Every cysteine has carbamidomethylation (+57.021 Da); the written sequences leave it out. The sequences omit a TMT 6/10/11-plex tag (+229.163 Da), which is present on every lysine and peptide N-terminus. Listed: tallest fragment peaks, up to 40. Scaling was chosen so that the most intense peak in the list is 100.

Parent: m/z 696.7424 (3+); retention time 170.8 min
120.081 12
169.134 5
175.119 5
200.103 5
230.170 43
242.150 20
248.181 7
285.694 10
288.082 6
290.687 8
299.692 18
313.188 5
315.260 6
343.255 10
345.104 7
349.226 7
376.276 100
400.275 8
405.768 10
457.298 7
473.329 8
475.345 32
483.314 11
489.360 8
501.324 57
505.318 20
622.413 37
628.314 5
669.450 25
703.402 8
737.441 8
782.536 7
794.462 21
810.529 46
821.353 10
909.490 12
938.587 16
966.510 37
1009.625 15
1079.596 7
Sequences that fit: {"LGTPVLQALGDGDFVK": "secure"}
Modifications: only the fixed ones | Calculated monoisotopic mass: 2087.2032 Da | Matched intensity: 78% | Bond coverage: 13 of 15 | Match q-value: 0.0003 | Protein: Phosphoenolpyruvate carboxykinase [GTP], mitochondrial (PCK2, Q16822) | Location: 194-209 | Species: Homo sapiens | Measured neutral mass: 2087.205 Da | Order taken from the database: P4-L6
Fragment matches:
y1	376.276
y2	475.345
y3	622.413
y4	737.441
y5	794.462
y6	909.490
y7	966.510
y8	1079.596
b1	343.255
b2	400.275
b3	501.324
b6	810.529
b7	938.587
b8	1009.625
b3-H2O	483.314
a1	315.260
a3	473.329
a6	782.536
internal QA	200.103
internal LQ	242.150
internal DGD	288.082
internal LQA	313.188
internal GDGD	345.104
imm(F)	120.081
whole tag	230.170

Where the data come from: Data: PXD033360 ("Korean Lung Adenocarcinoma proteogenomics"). Taxon: Homo sapiens. Proteolysis: trypsin. The measurements used Q Exactive as the mass spectrometer and HCD for fragmentation.